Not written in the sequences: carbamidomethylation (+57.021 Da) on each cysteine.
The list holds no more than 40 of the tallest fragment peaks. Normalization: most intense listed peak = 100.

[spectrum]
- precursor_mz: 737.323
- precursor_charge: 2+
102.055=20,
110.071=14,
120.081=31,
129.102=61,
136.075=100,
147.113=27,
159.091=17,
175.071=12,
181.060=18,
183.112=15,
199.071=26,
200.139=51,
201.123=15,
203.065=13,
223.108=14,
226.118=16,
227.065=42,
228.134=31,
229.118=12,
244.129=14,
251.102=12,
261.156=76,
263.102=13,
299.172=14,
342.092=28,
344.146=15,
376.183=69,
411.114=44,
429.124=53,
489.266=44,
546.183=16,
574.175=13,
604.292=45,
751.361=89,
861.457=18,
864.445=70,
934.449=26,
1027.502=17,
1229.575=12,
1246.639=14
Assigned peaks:
102.055 → a1+
120.081 → F immonium
129.102 → y1-H2O+
136.075 → Y immonium
147.113 → y1+
175.071 → internal DS-CO
201.123 → internal DL-CO
203.065 → internal DS
223.108 → internal SY-CO
227.065 → b2-H2O+
229.118 → internal DL
244.129 → y2-NH3+
251.102 → internal SY
261.156 → y2+
263.102 → internal FD
342.092 → b3-H2O+
344.146 → internal DLD
376.183 → y3+
429.124 → b4-H2O+
489.266 → y4+
604.292 → y5+
751.361 → y6+
864.445 → y7+
1027.502 → y8+
1229.575 → y10+
Peptide: EDDSYLFDLDNK (near certain, 99%)
Formula: C64H92N14O26
Calculated monoisotopic mass: 1472.6307 Da
Explained intensity: 73%
Bond coverage: 9 of 11
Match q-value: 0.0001
Organism: Homo sapiens
Residues the ladder does not order: E1-D2, D3-S4

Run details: The sample was sourced from Homo sapiens. Sample details: strain: MCF7; material: whole cell lysate; extract: affinity pull-down on immobilised UNC0965 (biotinylated UNC0638). Peptides were produced with trypsin as the protease. The measurements were made on Q Exactive. Multiply charged fragments may be listed at their singly charged m/z, since the data were charge-deconvoluted.